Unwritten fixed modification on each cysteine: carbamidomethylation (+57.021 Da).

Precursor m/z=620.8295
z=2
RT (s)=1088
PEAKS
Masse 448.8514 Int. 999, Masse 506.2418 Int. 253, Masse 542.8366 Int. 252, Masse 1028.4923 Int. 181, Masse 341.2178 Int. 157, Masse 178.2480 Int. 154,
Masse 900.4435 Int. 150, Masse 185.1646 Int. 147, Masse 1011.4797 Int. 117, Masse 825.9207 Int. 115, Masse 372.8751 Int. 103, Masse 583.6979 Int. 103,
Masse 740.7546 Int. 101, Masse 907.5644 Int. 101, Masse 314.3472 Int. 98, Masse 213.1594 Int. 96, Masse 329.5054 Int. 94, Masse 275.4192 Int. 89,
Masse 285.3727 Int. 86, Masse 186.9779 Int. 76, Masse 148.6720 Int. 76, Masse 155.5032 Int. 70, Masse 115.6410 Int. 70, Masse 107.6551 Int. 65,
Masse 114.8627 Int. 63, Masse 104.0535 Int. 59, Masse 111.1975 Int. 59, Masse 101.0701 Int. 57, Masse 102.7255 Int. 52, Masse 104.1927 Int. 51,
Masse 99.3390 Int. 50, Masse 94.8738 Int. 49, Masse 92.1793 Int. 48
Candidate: LVQDDSNKPPK (90%)
Mods: none; Calculated monoisotopic mass: 1239.6459 Da; Share of listed intensity explained: 27%; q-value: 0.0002; Protein match: 1-deoxy-D-xylulose-5-phosphate synthase (dxs, A0A2A6EHL3); Protein positions: 317-327; Species: Prevotella intermedia; Order not fixed by the main ion series: L1-V2, D4-K8, P9-K11
Peak assignments: 101.0701 is imm(Q) | 185.1646 is a2 | 213.1594 is b2 | 341.2178 is b3 | 506.2418 is y9-17^2 | 900.4435 is b8 | 1011.4797 is y9-17 | 1028.4923 is y9

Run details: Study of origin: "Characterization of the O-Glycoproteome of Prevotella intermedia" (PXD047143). Biological source: Prevotella intermedia ATCC 25611 = DSM 20706. Sample details: strain: ATCC 25611. Enzyme used for proteolysis: trypsin. Acquired on Orbitrap Fusion Lumos.